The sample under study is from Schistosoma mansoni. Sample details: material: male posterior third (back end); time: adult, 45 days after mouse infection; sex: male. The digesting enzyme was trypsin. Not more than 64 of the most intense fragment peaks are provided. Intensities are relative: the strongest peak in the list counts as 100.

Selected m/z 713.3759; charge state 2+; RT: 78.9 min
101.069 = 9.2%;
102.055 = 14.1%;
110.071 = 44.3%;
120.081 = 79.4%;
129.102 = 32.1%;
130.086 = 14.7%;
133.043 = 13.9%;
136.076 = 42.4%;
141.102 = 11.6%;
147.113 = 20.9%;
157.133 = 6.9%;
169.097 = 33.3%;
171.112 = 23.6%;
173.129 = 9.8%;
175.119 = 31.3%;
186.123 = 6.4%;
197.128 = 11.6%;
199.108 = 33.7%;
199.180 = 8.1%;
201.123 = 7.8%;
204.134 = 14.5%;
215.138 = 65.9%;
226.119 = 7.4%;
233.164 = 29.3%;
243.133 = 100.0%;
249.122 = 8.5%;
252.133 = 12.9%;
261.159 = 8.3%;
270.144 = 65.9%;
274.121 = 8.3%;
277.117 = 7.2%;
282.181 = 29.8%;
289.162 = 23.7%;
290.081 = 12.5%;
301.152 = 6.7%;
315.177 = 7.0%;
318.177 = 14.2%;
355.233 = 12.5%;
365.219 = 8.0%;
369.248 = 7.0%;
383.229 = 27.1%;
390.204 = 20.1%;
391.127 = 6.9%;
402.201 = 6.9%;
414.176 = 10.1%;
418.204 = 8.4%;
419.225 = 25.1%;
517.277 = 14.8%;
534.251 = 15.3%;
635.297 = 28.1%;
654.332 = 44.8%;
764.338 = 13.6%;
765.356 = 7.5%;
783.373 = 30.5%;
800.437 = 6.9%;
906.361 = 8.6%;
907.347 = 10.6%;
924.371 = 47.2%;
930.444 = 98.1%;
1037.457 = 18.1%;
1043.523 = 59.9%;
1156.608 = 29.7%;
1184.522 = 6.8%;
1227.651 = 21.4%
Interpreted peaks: 102.055 = imm(E) | 110.071 = imm(H) | 120.081 = imm(F) | 141.102 = PA-CO internal | 169.097 = PA internal | 171.112 = a2 | 175.119 = y1 | 199.108 = b2 | 233.164 = IF-CO internal | 249.122 = FE-CO internal | 252.133 = b3-H2O | 261.159 = IF internal | 270.144 = b3 | 277.117 = FE internal | 282.181 = PAL internal | 289.162 = y2 | 355.233 = a4 | 365.219 = b4-H2O | 383.229 = b4 | 414.176 = FEH internal | 418.204 = y3 | 517.277 = y4 | 654.332 = y5 | 765.356 = y6-H2O | 783.373 = y6 | 930.444 = y7 | 1043.523 = y8 | 1156.608 = y9 | 1227.651 = y10
Best hit: TPALIFEHVENR (0.99)
Formula: C64H100N18O19 | Calculated monoisotopic mass: 1424.7412 Da | Precursor error: -2.8 ppm | From protein: non-specific serine/threonine protein kinase (G4VR11) | Location: 106-117 | Observed mass: 1424.737 Da
Likely also present: LEFLC[+57.0215]ETDTNGK, 2+, precursor 713.83. Ions: 147.113 = y1 | 204.134 = y2 | 243.133 = b2 | 318.177 = y3 | 390.204 = b3 | 419.225 = y4 | 534.251 = y5 | 635.297 = y6 | 764.338 = y7 | 924.371 = y8 | 1037.457 = y9 | 1184.522 = y10